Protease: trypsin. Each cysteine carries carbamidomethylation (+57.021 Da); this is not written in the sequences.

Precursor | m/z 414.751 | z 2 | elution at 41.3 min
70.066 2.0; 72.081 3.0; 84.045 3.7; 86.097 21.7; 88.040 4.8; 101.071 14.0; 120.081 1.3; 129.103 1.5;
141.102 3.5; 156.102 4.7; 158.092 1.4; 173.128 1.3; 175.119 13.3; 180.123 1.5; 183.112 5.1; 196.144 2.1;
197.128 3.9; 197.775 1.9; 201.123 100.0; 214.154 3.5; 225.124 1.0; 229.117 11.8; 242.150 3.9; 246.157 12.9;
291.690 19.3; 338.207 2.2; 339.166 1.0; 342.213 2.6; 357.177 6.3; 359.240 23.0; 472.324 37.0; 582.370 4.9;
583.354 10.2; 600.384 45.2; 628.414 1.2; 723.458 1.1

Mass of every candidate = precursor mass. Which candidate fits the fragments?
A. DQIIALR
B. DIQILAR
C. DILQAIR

Best fit: B
b and y ions that find a matching peak: 4 for A, 7 for B and 4 for C.

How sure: firm
Explained peaks: 84.045 Q-17 immonium, 86.097 L/I immonium, 88.040 a1, 101.071 Q immonium, 158.092 y1-17, 175.119 y1, 201.123 a2, 214.154 internal IQ-28, 229.117 b2, 242.150 internal IQ, 246.157 y2, 339.166 b3-18, 342.213 y3-17, 357.177 b3, 359.240 y3, 472.324 y4, 600.384 y5